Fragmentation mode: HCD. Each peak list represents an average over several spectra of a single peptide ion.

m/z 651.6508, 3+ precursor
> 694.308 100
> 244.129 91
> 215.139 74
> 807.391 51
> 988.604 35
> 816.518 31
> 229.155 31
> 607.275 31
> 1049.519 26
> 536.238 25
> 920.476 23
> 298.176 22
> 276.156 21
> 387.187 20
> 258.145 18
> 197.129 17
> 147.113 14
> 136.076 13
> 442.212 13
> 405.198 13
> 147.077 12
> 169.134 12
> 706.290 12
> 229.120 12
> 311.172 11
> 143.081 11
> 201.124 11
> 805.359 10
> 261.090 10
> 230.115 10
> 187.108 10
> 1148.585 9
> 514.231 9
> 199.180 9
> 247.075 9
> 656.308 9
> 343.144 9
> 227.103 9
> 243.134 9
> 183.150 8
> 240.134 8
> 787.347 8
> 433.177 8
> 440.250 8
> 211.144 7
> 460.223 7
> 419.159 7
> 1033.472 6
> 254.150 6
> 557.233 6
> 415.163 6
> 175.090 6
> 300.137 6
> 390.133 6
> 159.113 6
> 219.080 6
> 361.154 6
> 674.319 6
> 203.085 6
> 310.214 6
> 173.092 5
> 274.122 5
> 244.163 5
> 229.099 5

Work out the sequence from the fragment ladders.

The neutral mass of the precursor (m/z 651.6508, 3+) is 1951.931 Da.

y series read C-terminus first; origin at water plus a proton (19.018):
y1 147.113: +128.095 = K
y2 276.156: +129.043 = E
y3 405.198: +129.042 = E
y4 536.238: +131.040 = M
y5 607.275: +71.037 = A
y6 694.308: +87.033 = S
y7 807.391: +113.083 = L/I
y8 920.476: +113.085 = L/I
y9 1049.519: +129.043 = E
y10 1148.585: +99.066 = V
From the last y ion up to MH+: 804.35 = a stretch of undetermined residues

b series, read from the N-terminus, beginning at a proton (1.007):
b2 143.081: +142.074 = perhaps A + A
b3 274.122: +131.041 = M
b4 361.154: +87.032 = S
b5 460.223: +99.069 = V
b7 706.290: +246.067 = a gap that may be D + M (this step gives no order)
b8 805.359: +99.069 = V
b10 1033.472: +228.113 = a gap that may be D + L/I, or E + V, or M + P (this step gives no order)

Putting the steps together: [gap 142.074]MSV[gap 246.067]VVELLSAMEEK. This is not a full sequence. Each L may be isoleucine.

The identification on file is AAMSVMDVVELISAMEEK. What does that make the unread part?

The gap of 142.074 is AA, calculated 142.074.
The gap of 246.067 is MD, calculated 246.067.
The peptide's calculated mass is 1951.930 Da.

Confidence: near certain
Fragment assignments: b2 at 143.081 | y1 at 147.113 | internal-SV-CO at 159.113 | internal-AM-CO at 175.090 | internal-SV at 187.108 | internal-IS at 201.124 | internal-AM at 203.085 | internal-EL-CO at 215.139 | internal-MS at 219.080 | internal-VE at 229.120 | internal-EL at 243.134 | internal-MD at 247.075 | y2-H2O at 258.145 | internal-ME at 261.090 | b3 at 274.122 | y2 at 276.156 | b4-H2O at 343.144 | b4 at 361.154 | y3-H2O at 387.187 | internal-MEE at 390.133 | y3 at 405.198 | internal-SAME at 419.159 | internal-SVMD at 433.177 | b5-H2O at 442.212 | b5 at 460.223 | y4 at 536.238 | y5 at 607.275 | y6 at 694.308 | b7 at 706.290 | b8-H2O at 787.347 | b8 at 805.359 | y7 at 807.391 | y8 at 920.476 | b10 at 1033.472 | y9 at 1049.519 | y10 at 1148.585